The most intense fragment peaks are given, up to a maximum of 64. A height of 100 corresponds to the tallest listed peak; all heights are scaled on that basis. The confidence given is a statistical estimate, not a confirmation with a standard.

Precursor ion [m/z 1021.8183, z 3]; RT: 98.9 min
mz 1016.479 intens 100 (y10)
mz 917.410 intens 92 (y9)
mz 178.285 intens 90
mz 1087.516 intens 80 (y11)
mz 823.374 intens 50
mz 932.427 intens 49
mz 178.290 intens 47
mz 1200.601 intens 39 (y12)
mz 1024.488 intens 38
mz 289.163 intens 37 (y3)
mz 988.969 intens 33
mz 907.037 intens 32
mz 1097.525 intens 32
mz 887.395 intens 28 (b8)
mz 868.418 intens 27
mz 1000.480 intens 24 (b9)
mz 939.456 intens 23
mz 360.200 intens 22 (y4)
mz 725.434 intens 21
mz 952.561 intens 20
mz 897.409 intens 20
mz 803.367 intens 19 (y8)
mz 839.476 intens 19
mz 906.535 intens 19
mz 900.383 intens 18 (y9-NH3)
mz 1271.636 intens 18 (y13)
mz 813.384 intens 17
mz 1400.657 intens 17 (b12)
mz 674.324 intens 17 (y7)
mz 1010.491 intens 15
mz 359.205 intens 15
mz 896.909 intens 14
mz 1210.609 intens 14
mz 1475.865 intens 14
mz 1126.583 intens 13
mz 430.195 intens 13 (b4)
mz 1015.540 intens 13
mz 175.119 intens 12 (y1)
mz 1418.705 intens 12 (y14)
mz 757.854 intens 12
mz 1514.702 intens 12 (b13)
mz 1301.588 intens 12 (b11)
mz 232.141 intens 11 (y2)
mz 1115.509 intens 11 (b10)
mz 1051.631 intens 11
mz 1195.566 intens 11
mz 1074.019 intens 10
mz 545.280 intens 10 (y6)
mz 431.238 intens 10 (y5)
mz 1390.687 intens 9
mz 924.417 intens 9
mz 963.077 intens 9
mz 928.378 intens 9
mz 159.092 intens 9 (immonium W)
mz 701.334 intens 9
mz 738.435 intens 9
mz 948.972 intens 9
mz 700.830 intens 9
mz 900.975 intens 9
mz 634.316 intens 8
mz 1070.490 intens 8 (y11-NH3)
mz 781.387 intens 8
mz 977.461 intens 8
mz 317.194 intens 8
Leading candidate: LSNDPM[Oxidation]NVIDWVNMFALAVNEENAAGGR (confidence 0.99)
PTMs: oxidation on M6
Precursor error: +3.4 ppm
Backbone bonds with an ion: 21 of 27
Source protein: L-serine dehydratase 1 (sdaA, P16095)
Species: Escherichia coli
Neutral mass: 3062.433 Da
Order taken from the database: L1-D4, P5-V8

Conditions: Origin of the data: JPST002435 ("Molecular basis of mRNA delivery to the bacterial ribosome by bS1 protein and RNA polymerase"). Origin (species): Escherichia coli. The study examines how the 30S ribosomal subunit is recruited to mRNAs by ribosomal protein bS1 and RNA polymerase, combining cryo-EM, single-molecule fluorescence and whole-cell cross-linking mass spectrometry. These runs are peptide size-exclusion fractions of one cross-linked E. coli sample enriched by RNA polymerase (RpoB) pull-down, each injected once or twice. Experimental condition: fraction: peptide SEC fraction 6. Proteins were cut into peptides with trypsin. MS2 spectra: HCD, acquired on Orbitrap Fusion Lumos.